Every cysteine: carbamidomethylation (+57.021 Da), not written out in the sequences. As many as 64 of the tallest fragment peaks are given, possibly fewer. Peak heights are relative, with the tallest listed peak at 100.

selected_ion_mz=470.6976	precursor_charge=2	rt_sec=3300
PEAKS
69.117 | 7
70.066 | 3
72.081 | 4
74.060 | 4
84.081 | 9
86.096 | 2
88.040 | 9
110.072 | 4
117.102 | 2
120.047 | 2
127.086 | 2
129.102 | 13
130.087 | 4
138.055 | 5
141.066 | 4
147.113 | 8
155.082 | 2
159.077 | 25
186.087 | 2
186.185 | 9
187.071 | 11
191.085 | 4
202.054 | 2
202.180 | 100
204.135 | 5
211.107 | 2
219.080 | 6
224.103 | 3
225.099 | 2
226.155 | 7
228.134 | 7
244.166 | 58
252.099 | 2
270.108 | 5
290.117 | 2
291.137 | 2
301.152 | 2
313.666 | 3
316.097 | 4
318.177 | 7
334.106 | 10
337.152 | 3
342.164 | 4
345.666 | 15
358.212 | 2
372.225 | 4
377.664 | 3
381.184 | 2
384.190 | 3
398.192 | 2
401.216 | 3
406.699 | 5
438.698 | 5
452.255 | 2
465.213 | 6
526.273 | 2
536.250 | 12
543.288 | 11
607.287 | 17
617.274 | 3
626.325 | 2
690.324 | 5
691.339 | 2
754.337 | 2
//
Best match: DAM[+15.9949]AAM[+15.9949]NGK
Certainty: 99%
Mods: oxidation on M3 and oxidation on M6; Theoretical neutral mass: 939.3790 Da; Precursor error: +1.7 ppm; Explained intensity: 40%; Backbone bonds with an ion: 7 of 8; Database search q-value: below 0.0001; Neutral mass: 939.381 Da
Fragment matches:
| m/z | ion |
|---|---|
| 147.113 | y1 |
| 204.135 | y2 |
| 318.177 | y3 |
| 465.213 | y4 |
| 536.250 | y5 |
| 607.287 | y6 |
| 377.664 | y7^2+ |
| 187.071 | b2 |
| 334.106 | b3 |
| 129.102 | y1-H2O |
| 130.087 | y1-NH3 |
| 301.152 | y3-NH3 |
| 401.216 | y4-CH4SO |
| 543.288 | y6-CH4SO |
| 690.324 | y7-CH4SO |
| 345.666 | y7-CH4SO^2+ |
| 270.108 | b3-CH4SO |
| 316.097 | b3-H2O |
| 88.040 | a1 |
| 159.077 | a2 |
| 438.698 | precursor-CH4SO^2+ |
| 290.117 | int. AM[+15.9949]A |
| 84.081 | imm. K-NH3 |

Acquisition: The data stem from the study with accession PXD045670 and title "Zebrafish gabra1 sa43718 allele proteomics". The sample was prepared from Danio rerio. Protease: trypsin. Measured on Q Exactive.